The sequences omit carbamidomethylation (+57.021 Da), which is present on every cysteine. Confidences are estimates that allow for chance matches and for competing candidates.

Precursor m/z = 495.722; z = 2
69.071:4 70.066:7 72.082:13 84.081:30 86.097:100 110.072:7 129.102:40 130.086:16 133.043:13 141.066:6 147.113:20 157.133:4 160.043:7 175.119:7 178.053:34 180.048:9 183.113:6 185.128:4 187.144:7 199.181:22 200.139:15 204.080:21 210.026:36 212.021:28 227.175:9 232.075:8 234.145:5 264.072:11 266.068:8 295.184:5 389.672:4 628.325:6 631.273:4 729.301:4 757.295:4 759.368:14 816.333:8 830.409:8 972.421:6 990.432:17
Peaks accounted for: none made
First choice: unassigned
Neutral mass: 989.429 Da

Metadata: Organism of origin: Mus musculus. Recorded for this sample: material: testis; genotype: wild type; extract: PDCD5 immunoprecipitate. The digest was prepared with trypsin. Instrument for these spectra: Q Exactive Plus. Charge deconvolution was applied to those fragments whose charge was readable.